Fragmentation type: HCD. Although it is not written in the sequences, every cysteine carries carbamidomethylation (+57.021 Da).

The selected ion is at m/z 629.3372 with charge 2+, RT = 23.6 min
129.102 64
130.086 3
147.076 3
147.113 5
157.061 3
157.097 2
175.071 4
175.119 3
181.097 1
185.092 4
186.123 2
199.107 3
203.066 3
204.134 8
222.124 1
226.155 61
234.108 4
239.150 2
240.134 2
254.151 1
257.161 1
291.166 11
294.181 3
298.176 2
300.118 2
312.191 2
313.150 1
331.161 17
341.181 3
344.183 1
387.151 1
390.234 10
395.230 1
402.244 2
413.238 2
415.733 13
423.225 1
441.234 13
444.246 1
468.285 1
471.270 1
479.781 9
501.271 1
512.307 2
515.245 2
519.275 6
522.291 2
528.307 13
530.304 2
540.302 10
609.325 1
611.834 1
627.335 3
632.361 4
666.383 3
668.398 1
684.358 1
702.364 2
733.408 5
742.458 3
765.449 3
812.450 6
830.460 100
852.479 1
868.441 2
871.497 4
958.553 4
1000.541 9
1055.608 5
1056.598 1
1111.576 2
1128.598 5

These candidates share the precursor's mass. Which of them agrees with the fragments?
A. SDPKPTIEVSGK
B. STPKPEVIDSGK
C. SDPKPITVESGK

Answer: A (SDPKPTIEVSGK). Matched b and y ion counts: 16 for A, 6 for B and 14 for C.

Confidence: very high
Fragment assignments:
| m/z | ion |
|---|---|
| 129.10 | y1-H2O |
| 130.09 | y1-NH3 |
| 147.11 | y1 |
| 175.07 | a2 |
| 181.10 | int(PT-H2O) |
| 186.12 | y2-H2O |
| 199.11 | int(PT) |
| 203.07 | b2 |
| 204.13 | y2 |
| 226.16 | int(PK) |
| 291.17 | y3 |
| 294.18 | int(PTI-H2O) |
| 300.12 | b3 |
| 312.19 | int(PTI) |
| 341.18 | int(DPK) |
| 344.18 | int(TIE) |
| 390.23 | y4 |
| 415.73 | y8^2 |
| 441.23 | int(PTIE) |
| 471.27 | y9-NH3^2 |
| 479.78 | y9^2 |
| 501.27 | y5-H2O |
| 519.28 | y5 |
| 528.31 | y10^2 |
| 540.30 | int(PTIEV) |
| 627.34 | int(PTIEVS) |
| 632.36 | y6 |
| 666.38 | int(PKPTIE) |
| 733.41 | y7 |
| 812.45 | y8-H2O |
| 830.46 | y8 |
| 868.44 | b8 |
| 958.55 | y9 |
| 1055.61 | y10 |